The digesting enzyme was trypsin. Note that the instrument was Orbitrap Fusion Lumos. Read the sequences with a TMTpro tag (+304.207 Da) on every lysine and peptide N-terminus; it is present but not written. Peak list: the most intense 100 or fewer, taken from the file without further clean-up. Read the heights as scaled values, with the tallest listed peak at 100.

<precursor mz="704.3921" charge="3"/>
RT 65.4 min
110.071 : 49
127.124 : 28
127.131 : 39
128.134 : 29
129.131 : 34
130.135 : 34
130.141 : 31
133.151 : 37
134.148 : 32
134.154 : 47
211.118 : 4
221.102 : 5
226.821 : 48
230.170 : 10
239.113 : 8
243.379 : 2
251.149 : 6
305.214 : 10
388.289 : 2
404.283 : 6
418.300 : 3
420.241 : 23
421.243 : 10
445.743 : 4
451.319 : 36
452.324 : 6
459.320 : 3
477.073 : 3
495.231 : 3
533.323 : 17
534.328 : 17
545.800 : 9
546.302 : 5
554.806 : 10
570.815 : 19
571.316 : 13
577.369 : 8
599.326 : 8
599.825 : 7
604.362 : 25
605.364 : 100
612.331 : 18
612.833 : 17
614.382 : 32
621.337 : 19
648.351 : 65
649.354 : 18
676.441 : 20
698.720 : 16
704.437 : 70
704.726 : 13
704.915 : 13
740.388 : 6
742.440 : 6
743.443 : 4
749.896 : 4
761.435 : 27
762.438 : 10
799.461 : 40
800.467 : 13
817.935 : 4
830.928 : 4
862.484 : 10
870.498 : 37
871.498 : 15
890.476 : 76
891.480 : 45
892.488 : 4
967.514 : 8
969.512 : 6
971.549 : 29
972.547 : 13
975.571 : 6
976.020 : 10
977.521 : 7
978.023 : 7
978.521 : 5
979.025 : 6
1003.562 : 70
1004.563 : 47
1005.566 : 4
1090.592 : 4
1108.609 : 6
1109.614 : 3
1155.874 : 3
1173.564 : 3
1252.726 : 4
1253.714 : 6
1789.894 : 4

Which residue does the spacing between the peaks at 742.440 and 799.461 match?
gap=57.021; residue=glycine (G); residue mass=57.021

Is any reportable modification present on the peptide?
No reportable modification.

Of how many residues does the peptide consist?
Number of residues: 13.

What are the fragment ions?
* 451.32 = y1
* 614.38 = y2
* 742.44 = y3
* 799.46 = y4
* 870.50 = y5
* 971.55 = y6
* 1108.61 = y7
* 554.81 = y7++
* 420.24 = b1
* 533.32 = b2
* 648.35 = b3
* 761.44 = b4
* 890.48 = b5
* 1003.56 = b6
* 570.82 = b7++
* 621.34 = b8++
* 830.93 = b12++
* 1090.59 = y7-H2O
* 545.80 = y7-H2O++
* 612.33 = b8-H2O++
* 740.39 = b11-H2O++
* 862.48 = a5
* 975.57 = a6
* 698.72 = precursor-NH3+++
* 211.12 = internal HT-CO
* 221.10 = internal HT-H2O
* 239.11 = internal HT
* 251.15 = internal LH
* 110.07 = immonium H
* 305.21 = tag ion
* 127.12 = tag reporter
* 127.13 = tag reporter
* 128.13 = tag reporter
* 129.13 = tag reporter
* 130.14 = tag reporter
* 130.14 = tag reporter
* 133.15 = tag reporter
* 134.15 = tag reporter
* 134.15 = tag reporter
* 421.24 = b1 iso1
* 452.32 = y1 iso1
* 546.30 = y7-H2O++ iso1
* 571.32 = b7++ iso1
* 612.83 = b8-H2O++ iso1
* 649.35 = b3 iso1
* 743.44 = y3 iso1
* 762.44 = b4 iso1
* 800.47 = y4 iso1
* 871.50 = y5 iso1
* 891.48 = b5 iso1
* 892.49 = b5 iso2
* 972.55 = y6 iso1
* 1004.56 = b6 iso1
* 1005.57 = b6 iso2
* 1109.61 = y7 iso1

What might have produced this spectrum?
{"DIDIELHTAGQYK": 0.99}

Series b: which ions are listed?
b1, b2, b3, b4, b5, b6, b7, b8 and b12.